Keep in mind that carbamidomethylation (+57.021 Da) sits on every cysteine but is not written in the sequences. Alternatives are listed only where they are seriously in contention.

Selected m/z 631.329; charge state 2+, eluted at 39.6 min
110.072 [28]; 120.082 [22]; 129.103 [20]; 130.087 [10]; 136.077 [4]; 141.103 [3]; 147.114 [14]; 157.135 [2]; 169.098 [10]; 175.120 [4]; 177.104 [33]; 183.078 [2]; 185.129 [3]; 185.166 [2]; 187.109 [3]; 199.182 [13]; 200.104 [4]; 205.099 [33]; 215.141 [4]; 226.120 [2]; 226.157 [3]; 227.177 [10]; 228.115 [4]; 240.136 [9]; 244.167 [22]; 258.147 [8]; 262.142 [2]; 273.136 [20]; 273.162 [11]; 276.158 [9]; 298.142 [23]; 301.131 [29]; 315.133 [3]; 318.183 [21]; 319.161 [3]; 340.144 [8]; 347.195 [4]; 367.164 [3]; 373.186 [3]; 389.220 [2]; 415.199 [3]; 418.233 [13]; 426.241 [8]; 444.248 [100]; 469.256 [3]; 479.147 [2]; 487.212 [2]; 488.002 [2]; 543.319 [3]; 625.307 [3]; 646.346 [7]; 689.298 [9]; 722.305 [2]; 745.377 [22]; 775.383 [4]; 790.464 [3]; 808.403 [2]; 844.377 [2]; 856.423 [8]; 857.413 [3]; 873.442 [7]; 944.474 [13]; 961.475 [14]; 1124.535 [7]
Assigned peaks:
147.114  y1 +K
276.158  y2 +E
347.195  y3 +A
444.248  y4 +P
543.319  y5 +V
745.377  y7 +DS
873.442  y8 +Q
944.474  y9 +A
205.099  b2 +GF
318.183  b3 +L
389.220  b4 +A
129.103  y1-18
130.087  y1-17
258.147  y2-18
426.241  y4-18
177.104  a2
141.103  internal-PA-28
157.135  internal-LA-28
169.098  internal-PA
185.129  internal-LA
187.109  internal-SV
200.104  internal-AQ
298.142  internal-PAE
315.133  internal-AQD
120.082  imm(F)
Peptide matches: {"GFLAQDSVPAEK": "99%"}
Intensity explained: 58%
Source protein: Zinc finger imprinted 2 (ZIM2, Q9NZV7)
Neutral mass: 1260.643 Da
Residues the ladder does not order: G1-F2, D6-S7
Probably mixed in: HYWEVEVGDK/2 at m/z 631.30, with y2 262.142, b2 301.131, y3 319.161, y4 418.233, b3 487.212, y6 646.346, y7 775.383, y8 961.475, y9 1124.535

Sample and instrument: This sample is of Homo sapiens origin. How were the ions fragmented? By HCD.